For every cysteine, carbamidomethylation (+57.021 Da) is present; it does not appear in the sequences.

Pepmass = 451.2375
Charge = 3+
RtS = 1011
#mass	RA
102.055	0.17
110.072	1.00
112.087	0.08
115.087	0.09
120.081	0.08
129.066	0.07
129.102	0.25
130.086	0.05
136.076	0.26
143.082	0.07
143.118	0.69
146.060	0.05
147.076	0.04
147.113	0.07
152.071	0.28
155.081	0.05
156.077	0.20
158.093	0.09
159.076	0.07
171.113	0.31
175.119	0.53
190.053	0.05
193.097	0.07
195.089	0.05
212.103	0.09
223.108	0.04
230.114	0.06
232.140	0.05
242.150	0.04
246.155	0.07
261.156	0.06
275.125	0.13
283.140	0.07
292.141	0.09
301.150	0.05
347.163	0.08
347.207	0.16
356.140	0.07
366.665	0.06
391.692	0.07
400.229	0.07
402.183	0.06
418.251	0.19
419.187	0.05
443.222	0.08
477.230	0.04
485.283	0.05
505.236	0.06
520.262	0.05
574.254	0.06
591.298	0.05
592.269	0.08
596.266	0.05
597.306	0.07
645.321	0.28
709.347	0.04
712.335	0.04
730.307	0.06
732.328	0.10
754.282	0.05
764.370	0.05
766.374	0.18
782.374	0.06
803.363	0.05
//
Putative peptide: AVAASAVHPASEGGK
Confidence in the match: 0.99
Formula: C57H94N18O20; Precursor mass error: +1.1 ppm; Backbone bonds with an ion: 8 of 14; Residues the ladder does not order: A1-V2, S5-V7, P9-A10, S11-E12
Fragment assignments: 147.113 is y1, 261.156 is y3, 477.230 is y5, 645.321 is y7, 782.374 is y8, 391.692 is y8++, 520.262 is y11++, 591.298 is y13++, 171.113 is b2, 242.150 is b3, 129.102 is y1-H2O, 130.086 is y1-NH3, 230.114 is y5-H2O++, 764.370 is y8-H2O, 143.118 is a2, 301.150 is int AASA, 102.055 is imm E, 110.072 is imm H

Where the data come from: Taxonomy: Arabidopsis thaliana. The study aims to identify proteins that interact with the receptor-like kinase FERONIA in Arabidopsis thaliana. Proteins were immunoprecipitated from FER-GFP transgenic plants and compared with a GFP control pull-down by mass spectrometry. Immunoprecipitated proteins on beads denatured in GdmCl, filter-aided trypsin digestion, C18 StageTip desalting; nanoLC C18 90 min gradient, Orbitrap data-dependent top-20 HCD MS/MS. Proteolysis: trypsin. Run on Q Exactive HF-X, fragmented with HCD.